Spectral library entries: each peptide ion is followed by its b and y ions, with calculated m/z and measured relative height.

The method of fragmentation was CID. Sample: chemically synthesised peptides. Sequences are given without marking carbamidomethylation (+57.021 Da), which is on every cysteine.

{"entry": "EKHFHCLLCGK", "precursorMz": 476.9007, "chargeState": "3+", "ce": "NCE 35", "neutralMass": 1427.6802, "mz_array": [129.576, 147.113, 198.106, 204.134, 239.128, 258.145, 271.640, 295.670, 340.169, 364.165, 375.685, 395.204, 420.185, 444.215, 477.249, 517.749, 533.269, 542.272, 586.279, 590.333, 613.284, 641.795, 679.331, 750.364, 839.362, 887.423, 1034.491, 1065.530], "intensity_array": [1, 1, 1, 1, 1, 2, 1, 1, 1, 3, 7, 1, 2, 4, 1, 14, 1, 1, 100, 5, 1, 4, 1, 7, 1, 2, 1, 1], "ann": ["b2^2+", "y1", "b3^2+", "y2", "y4^2+", "b2", "b4^2+", "y5^2+", "b5^2+", "y3", "y6^2+", "b3", "b6^2+", "y7^2+", "y4", "y8^2+", "b8^2+", "b4", "y9^2+", "y5", "b9^2+", "b10^2+", "b5", "y6", "b6", "y7", "y8", "b8"]}

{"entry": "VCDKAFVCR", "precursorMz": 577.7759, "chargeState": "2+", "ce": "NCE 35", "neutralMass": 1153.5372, "mz_array": [175.119, 260.106, 326.665, 335.150, 361.171, 375.133, 390.713, 410.705, 434.218, 448.226, 528.242, 581.286, 652.324, 721.334, 780.419, 820.402, 895.445, 980.433, 1055.476], "intensity_array": [13, 18, 1, 9, 3, 42, 15, 7, 26, 25, 76, 6, 100, 19, 56, 19, 87, 10, 4], "ann": ["y1", "b2", "y5^2+", "y2", "b6^2+", "b3", "y6^2+", "b7^2+", "y3", "y7^2+", "y8^2+", "y4", "y5", "b6", "y6", "b7", "y7", "b8", "y8"]}

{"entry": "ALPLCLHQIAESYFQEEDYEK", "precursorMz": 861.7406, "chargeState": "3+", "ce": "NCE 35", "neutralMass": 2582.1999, "mz_array": [276.155, 282.181, 342.148, 395.265, 403.223, 406.669, 439.219, 467.252, 470.698, 523.794, 544.233, 554.246, 555.296, 559.313, 623.834, 625.764, 667.350, 668.380, 669.280, 683.288, 733.802, 748.882, 769.320, 805.439, 812.331, 822.416, 886.445, 933.497, 940.389, 950.967, 958.421, 1014.963, 1015.488, 1046.582, 1073.001, 1087.458, 1094.978, 1117.619, 1154.533, 1200.047, 1219.054, 1246.661, 1250.521, 1256.589, 1333.693, 1337.553, 1466.596, 1496.757, 1537.633, 1643.825, 1771.884], "intensity_array": [4, 1, 1, 1, 1, 1, 11, 4, 2, 5, 12, 24, 6, 9, 23, 8, 26, 6, 10, 38, 8, 25, 6, 4, 50, 48, 21, 7, 45, 39, 5, 4, 35, 9, 30, 100, 5, 10, 27, 73, 71, 14, 15, 1, 6, 10, 4, 6, 4, 1, 1], "ann": ["y2", "b3", "y5^2+", "b4", "b7^2+", "y6^2+", "y3", "b8^2+", "y7^2+", "b9^2+", "y8^2+", "y4", "b5", "b10^2+", "b11^2+", "y9^2+", "b12^2+", "b6", "y10^2+", "y5", "y11^2+", "b13^2+", "y12^2+", "b7", "y6", "b14^2+", "b15^2+", "b8", "y7", "b16^2+", "y15^2+", "y16^2+", "b17^2+", "b9", "b18^2+", "y8", "y17^2+", "b10", "b19^2+", "y19^2+", "b20^2+", "b11", "y9", "y20^2+", "b12", "y10", "y11", "b13", "y12", "b14", "b15"]}

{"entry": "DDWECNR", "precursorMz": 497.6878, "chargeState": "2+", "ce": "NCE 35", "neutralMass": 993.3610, "mz_array": [175.119, 231.061, 289.162, 382.661, 417.140, 440.174, 449.193, 546.183, 578.235, 706.214, 764.314, 820.257], "intensity_array": [25, 15, 16, 100, 35, 14, 77, 22, 66, 17, 39, 8], "ann": ["y1", "b2", "y2", "y5^2+", "b3", "y6^2+", "y3", "b4", "y4", "b5", "y5", "b6"]}

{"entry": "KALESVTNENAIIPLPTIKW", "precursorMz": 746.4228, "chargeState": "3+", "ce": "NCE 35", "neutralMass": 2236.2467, "mz_array": [274.166, 313.223, 322.692, 333.192, 365.211, 379.234, 422.232, 427.760, 442.266, 446.276, 484.302, 529.298, 540.844, 543.775, 547.324, 576.363, 579.293, 628.366, 633.384, 635.836, 644.377, 692.378, 729.414, 740.904, 754.927, 757.461, 797.446, 805.451, 843.457, 845.972, 854.513, 896.496, 898.501, 953.038, 967.598, 972.500, 1017.086, 1019.565, 1080.682, 1086.543, 1151.719, 1157.580, 1265.762, 1270.664, 1383.748, 1394.804, 1593.885, 1609.895], "intensity_array": [1, 1, 2, 19, 2, 1, 1, 20, 3, 2, 18, 2, 6, 5, 2, 3, 11, 2, 18, 30, 44, 84, 8, 1, 1, 2, 21, 6, 2, 3, 100, 5, 2, 79, 30, 4, 41, 3, 11, 2, 1, 7, 9, 9, 8, 1, 1, 1], "ann": ["y4^2+", "b3", "y5^2+", "y2", "b7^2+", "y6^2+", "b8^2+", "y7^2+", "b4", "y3", "y8^2+", "b5", "y9^2+", "b10^2+", "y4", "y10^2+", "b11^2+", "b6", "y11^2+", "b12^2+", "y5", "b13^2+", "b7", "b14^2+", "y13^2+", "y6", "b15^2+", "y14^2+", "b8", "b16^2+", "y7", "b17^2+", "y16^2+", "b18^2+", "y8", "b9", "b19^2+", "y18^2+", "y9", "b10", "y10", "b11", "y11", "b12", "b13", "y12", "b15", "y14"]}

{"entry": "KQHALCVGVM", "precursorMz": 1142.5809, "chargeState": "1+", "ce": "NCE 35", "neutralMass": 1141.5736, "mz_array": [394.220, 405.217, 465.257, 565.247, 578.341, 678.331, 738.372, 749.368, 837.440, 886.427, 894.461, 993.530, 1014.486], "intensity_array": [1, 2, 3, 3, 9, 1, 10, 3, 45, 20, 16, 100, 5], "ann": ["b3", "y4", "b4", "y5", "b5", "y6", "b6", "y7", "b7", "y8", "b8", "b9", "y9"]}